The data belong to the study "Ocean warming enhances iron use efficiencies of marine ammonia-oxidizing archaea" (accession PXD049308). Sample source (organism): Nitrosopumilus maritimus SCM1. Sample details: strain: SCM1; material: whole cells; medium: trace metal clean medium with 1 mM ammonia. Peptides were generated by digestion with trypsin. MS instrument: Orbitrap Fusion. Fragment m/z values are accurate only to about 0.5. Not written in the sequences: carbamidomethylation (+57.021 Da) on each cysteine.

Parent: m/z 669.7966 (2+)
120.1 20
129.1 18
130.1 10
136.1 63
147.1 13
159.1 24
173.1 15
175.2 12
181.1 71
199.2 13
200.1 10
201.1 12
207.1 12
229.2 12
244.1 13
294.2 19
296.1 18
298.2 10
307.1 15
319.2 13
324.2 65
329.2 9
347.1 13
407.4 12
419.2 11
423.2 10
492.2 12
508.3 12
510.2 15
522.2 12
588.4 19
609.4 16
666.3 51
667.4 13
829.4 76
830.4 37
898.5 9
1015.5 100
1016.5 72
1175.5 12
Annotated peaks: y1+ = 147.1; y2+ = 294.2; y3+ = 407.4; y4+ = 522.2; y5+ = 609.4; y6+ = 666.3; y7+ = 829.4; y8+ = 1015.5; y8++ = 508.3; y9+ = 1175.5; y9++ = 588.4; b2+ = 324.2; b3+ = 510.2; y1-H2O+ = 129.1; b2-NH3+ = 307.1; b3-H2O+ = 492.2; a2+ = 296.1; immonium F = 120.1; immonium W = 159.1; y6+ iso1 = 667.4; y7+ iso1 = 830.4; y8+ iso1 = 1016.5
Likeliest peptide: YCWYGSDIFK [0.99]
Modified residues: only the fixed ones; Theoretical neutral mass: 1337.5751 Da; Precursor mass error: +2.7 ppm; Matched intensity: 67%; Cleavages seen: 9 of 9; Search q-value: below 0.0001; Source protein: Transcriptional regulator protein-like protein (Nmar_1014, A9A3H8); Location: 251-260; Measured neutral mass: 1337.579 Da